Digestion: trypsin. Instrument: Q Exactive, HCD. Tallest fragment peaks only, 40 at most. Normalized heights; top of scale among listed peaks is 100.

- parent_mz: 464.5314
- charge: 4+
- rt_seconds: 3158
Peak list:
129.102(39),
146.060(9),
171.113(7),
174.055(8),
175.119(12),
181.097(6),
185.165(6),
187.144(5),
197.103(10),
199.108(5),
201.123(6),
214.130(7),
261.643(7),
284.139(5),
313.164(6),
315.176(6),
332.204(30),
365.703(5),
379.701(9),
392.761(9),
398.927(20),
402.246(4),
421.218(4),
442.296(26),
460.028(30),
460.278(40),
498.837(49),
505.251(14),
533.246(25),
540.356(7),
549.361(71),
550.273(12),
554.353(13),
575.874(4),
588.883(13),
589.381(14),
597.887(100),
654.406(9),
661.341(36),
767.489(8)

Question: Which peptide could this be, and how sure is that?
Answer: GRTW[Dioxidation]KPTLVILRINR
Chance of being right: 90%

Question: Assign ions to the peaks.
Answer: 171.113 [internal PT-CO]; 175.119 [y1]; 181.097 [internal PT-H2O]; 197.103 [b2-NH3]; 199.108 [internal PT]; 214.130 [b2]; 315.176 [b3]; 379.701 [b6²⁺]; 392.761 [y6²⁺]; 398.927 [y10³⁺]; 402.246 [y3]; 421.218 [b7-H2O²⁺]; 442.296 [y7²⁺]; 460.028 [p-H2O⁴⁺]; 460.278 [p-NH3⁴⁺]; 498.837 [y8²⁺]; 505.251 [a4]; 533.246 [b4]; 540.356 [y9-H2O²⁺]; 549.361 [y9²⁺]; 588.883 [y10-H2O²⁺]; 589.381 [y10-H2O²⁺+i]; 597.887 [y10²⁺]; 654.406 [y5-NH3]; 661.341 [b5]; 767.489 [y6-NH3]

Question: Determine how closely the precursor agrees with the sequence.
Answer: The m/z should be 464.5311 in theory, so the error is +0.7 ppm.

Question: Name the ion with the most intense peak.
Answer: The peak at m/z 597.887 is y10²⁺: the last 10 residues (PTLVILRINR), charge 2+.

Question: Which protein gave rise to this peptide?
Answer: Actin-related protein 2/3 complex subunit 1B (Arpc1b, Q9WV32), residues 83 to 97 (not unique: other genes encoding it, 1).

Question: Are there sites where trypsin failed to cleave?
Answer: The peptide has 2, after R2 and R12.